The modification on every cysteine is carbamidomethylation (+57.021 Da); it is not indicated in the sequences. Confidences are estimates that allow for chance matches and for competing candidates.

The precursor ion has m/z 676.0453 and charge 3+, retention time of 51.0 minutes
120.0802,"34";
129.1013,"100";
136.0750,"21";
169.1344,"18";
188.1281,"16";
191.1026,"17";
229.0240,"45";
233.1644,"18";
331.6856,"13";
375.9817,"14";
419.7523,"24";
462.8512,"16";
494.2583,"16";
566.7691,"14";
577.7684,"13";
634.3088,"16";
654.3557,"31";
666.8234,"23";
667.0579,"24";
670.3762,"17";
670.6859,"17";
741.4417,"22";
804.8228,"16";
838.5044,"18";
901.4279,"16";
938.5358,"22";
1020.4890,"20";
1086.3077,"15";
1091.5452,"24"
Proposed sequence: KKLEEGGPVYSPPAEVVVK (low)
Observed mass: 2025.114 Da
Matched peaks:
b2²⁺ 129.1013
imm Y 136.0750
y8²⁺ 419.7523
internal-PPAEV 494.2583
precursor-NH3³⁺ 670.3762
y7 741.4417
y8 838.5044
b9 938.5358

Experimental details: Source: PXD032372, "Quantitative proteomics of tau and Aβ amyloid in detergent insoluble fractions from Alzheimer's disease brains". The sample material stems from Homo sapiens. The sample: material: frontal cortex; clinical group: Alzheimer's disease. Enzymatic digestion was performed using Lys-N. Instrument and fragmentation method: Orbitrap Eclipse, HCD.